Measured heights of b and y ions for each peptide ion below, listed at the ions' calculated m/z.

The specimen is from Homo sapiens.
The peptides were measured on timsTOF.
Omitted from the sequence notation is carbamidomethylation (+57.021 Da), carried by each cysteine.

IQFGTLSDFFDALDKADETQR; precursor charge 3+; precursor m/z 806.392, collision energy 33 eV
1408.670[1284] <y12>
1261.602[946] <y11>
1152.543[1892] <y20++>
1088.513[10000] <y19++>
1075.538[1722] <y9>
1014.979[4663] <y18++>
1009.499[1182] <b9>
1007.476[2365] <b18++>
986.468[2634] <y17++>
962.454[3108] <y8>
935.945[4155] <y16++>
879.402[4087] <y15++>
847.427[3547] <y7>
835.886[3647] <y14++>
778.373[2230] <y13++>
747.404[845] <b7>
719.332[1250] <y6>
660.372[1959] <b6>
648.295[2668] <y5>
631.305[3582] <y11++>
573.791[4426] <y10++>
547.287[2028] <b5>
533.268[1689] <y4>
446.240[1385] <b4>
424.217[4595] <y7++>
389.218[5576] <b3>
242.150[3513] <b2>

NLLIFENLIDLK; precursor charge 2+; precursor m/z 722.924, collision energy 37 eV
1330.798[533] <y11>
1217.714[5020] <y10>
1185.651[628] <b10>
1104.630[8457] <y9>
991.546[8662] <y8>
957.540[1285] <b8>
844.477[3557] <y7>
844.456[446] <b7>
730.413[1702] <b6>
715.435[2125] <y6>
601.392[1103] <y5>
601.371[511] <b5>
488.308[869] <y4>
454.302[1870] <b4>
375.224[2301] <y3>
341.218[10000] <b3>
260.197[1804] <y2>
228.134[4170] <b2>

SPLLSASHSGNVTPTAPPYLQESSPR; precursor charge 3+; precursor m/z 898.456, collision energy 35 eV
1449.733[2037] <b15>
1442.727[5278] <y13>
1345.675[1945] <y12>
1251.633[2917] <b13>
1198.596[2500] <y23++>
1173.590[2546] <y10>
1150.585[2037] <b12>
1076.537[2686] <y9>
760.889[6436] <b16++>
725.370[3564] <b15++>
721.867[4028] <y13++>
703.337[4075] <y6>
674.846[4028] <b14++>
673.341[3472] <y12++>
626.320[7778] <b13++>
622.817[3611] <y11++>
587.299[10000] <y10++>
575.796[4490] <b12++>
498.292[3379] <b5>
446.236[3379] <y4>
411.260[2454] <b4>
359.204[3564] <y3>
298.176[1250] <b3>

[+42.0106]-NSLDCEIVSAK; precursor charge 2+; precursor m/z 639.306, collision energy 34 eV
1131.499[648] <b10>
1121.551[821] <y10>
1060.462[331] <b9>
1034.519[3713] <y9>
973.430[377] <b8>
921.435[10000] <y8>
874.361[452] <b7>
806.408[2469] <y7>
761.277[700] <b6>
646.377[1635] <y6>
632.234[851] <b5>
517.334[3689] <y5>
472.204[1364] <b4>
404.250[2839] <y4>
357.177[836] <b3>
305.182[2153] <y3>
244.093[1799] <b2>
218.150[520] <y2>

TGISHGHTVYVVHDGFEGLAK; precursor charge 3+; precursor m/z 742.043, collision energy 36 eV
1251.648[1804] <b12>
1171.611[1804] <y11>
1152.580[1098] <b11>
1072.542[2744] <y10>
1053.511[2393] <b10>
1039.508[5923] <b20++>
1003.990[2274] <b19++>
976.984[3882] <y18++>
973.474[1726] <y9>
947.448[4470] <b18++>
918.937[4941] <b17++>
890.448[4158] <b9>
864.939[4080] <y16++>
854.416[1804] <b16++>
836.428[3804] <y15++>
836.415[2118] <y8>
791.379[1294] <b8>
780.881[4746] <b15++>
767.899[2783] <y14++>
752.371[3804] <b14++>
721.388[3372] <y7>
694.857[6079] <b13++>
667.841[3452] <y12++>
664.366[2510] <y6>
626.328[3452] <b12++>
586.309[3726] <y11++>
576.793[6782] <b11++>
553.273[3059] <b6>
536.775[4314] <y10++>
527.259[3530] <b10++>
496.251[2196] <b5>
487.241[10000] <y9++>
445.728[6470] <b9++>
396.193[2313] <b8++>
388.255[2354] <y4>
331.234[6040] <y3>
218.150[4119] <y2>

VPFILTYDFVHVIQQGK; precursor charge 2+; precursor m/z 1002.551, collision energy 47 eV
1672.910[4062] <b14>
1547.822[1953] <y13>
1434.738[6484] <y12>
1431.767[5703] <b12>
1333.690[5234] <y11>
1332.699[4453] <b11>
1195.640[3516] <b10>
1170.627[6406] <y10>
1096.571[3906] <b9>
1055.600[4453] <y9>
949.503[10000] <b8>
908.531[5703] <y8>
834.476[3750] <b7>
809.463[7891] <y7>
672.404[8828] <y6>
671.413[6250] <b6>
573.336[6719] <y5>
570.365[7188] <b5>
460.251[4609] <y4>
457.281[7734] <b4>
344.197[4766] <b3>
332.193[4375] <y3>

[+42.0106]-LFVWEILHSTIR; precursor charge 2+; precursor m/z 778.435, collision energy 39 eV
1253.700[5684] <y10>
1154.632[7954] <y9>
1080.588[7046] <b8>
968.552[4431] <y8>
839.510[7388] <y7>
830.445[5454] <b6>
726.426[9434] <y6>
717.361[10000] <b5>
613.342[6138] <y5>
476.283[8521] <y4>
402.239[7954] <b3>
303.170[7500] <b2>
288.203[7388] <y2>

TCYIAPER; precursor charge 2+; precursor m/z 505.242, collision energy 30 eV
748.399[2751] <y6>
609.270[1217] <b5>
585.336[6772] <y5>
472.251[3967] <y4>
425.149[5503] <b3>
401.214[4551] <y3>
262.086[10000] <b2>

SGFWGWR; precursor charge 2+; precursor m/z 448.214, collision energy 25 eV
808.389[2517] <y6>
751.367[940] <y5>
604.299[10000] <y4>
478.208[1862] <b4>
418.220[1968] <y3>
361.198[2003] <y2>
292.129[1064] <b3>

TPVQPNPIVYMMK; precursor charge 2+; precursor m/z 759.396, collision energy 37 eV
1371.680[1758] <b12>
1319.685[2527] <y11>
1240.639[1575] <b11>
1220.617[2380] <y10>
1109.599[2747] <b10>
1092.558[5166] <y9>
995.505[1062] <y8>
946.536[1135] <b9>
881.462[3735] <y7>
847.467[2893] <b8>
784.410[2490] <y6>
734.383[1868] <b7>
671.326[4285] <y5>
637.330[3589] <b6>
572.257[5127] <y4>
523.287[2710] <b5>
426.235[8682] <b4>
409.194[3186] <y3>
298.176[10000] <b3>
199.108[2380] <b2>

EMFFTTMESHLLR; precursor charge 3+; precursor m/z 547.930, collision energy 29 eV
1087.556[4600] <y9>
986.509[3933] <y8>
885.461[5864] <y7>
754.421[2467] <y6>
691.350[9932] <y11++>
625.378[7866] <y5>
544.282[10000] <y9++>
493.758[5132] <y8++>
443.234[6533] <y7++>
377.714[5732] <y6++>
261.090[4800] <b2>

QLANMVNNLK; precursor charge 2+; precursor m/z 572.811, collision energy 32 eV
1016.556[1907] <y9>
998.509[2937] <b9>
903.472[10000] <y8>
832.435[7422] <y7>
771.382[4639] <b7>
718.392[9946] <y6>
587.351[6753] <y5>
488.283[7886] <y4>
427.230[3042] <b4>
374.240[1649] <y3>
313.187[2834] <b3>
260.197[5308] <y2>

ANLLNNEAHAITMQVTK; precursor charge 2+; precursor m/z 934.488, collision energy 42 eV
1521.748[2981] <b14>
1456.721[8848] <y13>
1393.689[3364] <b13>
1262.649[3462] <b12>
1161.601[7598] <b11>
1099.593[6250] <y10>
1048.517[3364] <b10>
1028.556[4424] <y9>
977.480[6636] <b9>
891.497[3364] <y8>
840.421[5190] <b8>
820.460[5288] <y7>
707.376[5288] <y6>
640.341[9326] <b6>
606.328[7598] <y5>
526.298[6250] <b5>
475.287[4614] <y4>
412.255[5386] <b4>
299.171[10000] <b3>

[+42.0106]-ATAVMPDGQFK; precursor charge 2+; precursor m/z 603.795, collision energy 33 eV
1093.535[3540] <y10>
1060.477[2917] <b10>
992.487[2632] <y9>
921.450[1675] <y8>
913.408[2583] <b9>
822.381[4258] <y7>
728.328[1196] <b7>
691.341[10000] <y6>
594.288[3396] <y5>
479.261[3540] <y4>
385.208[9570] <b4>
286.140[4497] <b3>
215.103[3540] <b2>